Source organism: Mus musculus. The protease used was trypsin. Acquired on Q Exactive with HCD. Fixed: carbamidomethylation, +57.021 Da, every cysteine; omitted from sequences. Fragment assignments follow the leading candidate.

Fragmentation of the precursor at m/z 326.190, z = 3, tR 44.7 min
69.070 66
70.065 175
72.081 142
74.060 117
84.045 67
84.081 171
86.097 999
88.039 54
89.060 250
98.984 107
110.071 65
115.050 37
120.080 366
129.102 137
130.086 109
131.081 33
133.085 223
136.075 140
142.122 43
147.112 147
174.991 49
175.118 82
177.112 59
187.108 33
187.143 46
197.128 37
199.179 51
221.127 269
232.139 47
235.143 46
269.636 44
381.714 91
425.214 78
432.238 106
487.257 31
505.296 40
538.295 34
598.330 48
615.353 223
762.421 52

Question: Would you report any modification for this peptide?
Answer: No, none to report.

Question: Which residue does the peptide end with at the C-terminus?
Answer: K = lysine.

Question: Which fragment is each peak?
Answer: 147.112 y1 +K; 74.060 y1++; 615.353 y5; 762.421 y6 +F; 381.714 y6++; 432.238 y7++ +T; 129.102 y1-H2O; 130.086 y1-NH3; 598.330 y5-NH3; 197.128 b2-H2O; 187.143 a2; 70.065 imm P; 84.081 imm K-NH3; 86.097 imm L/I; 120.080 imm F

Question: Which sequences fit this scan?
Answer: ITFNRPTK (0.99)

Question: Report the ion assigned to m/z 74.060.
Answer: m/z 74.060 is labelled y1++, which refers to the last residue (K), charge 2+.

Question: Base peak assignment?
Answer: The peak at m/z 86.097 is the ion imm L/I, which here means the immonium ion of leucine or isoleucine.

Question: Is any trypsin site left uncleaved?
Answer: Missed cleavages: none.

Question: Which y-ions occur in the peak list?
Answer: y1, y5, y6 and y7.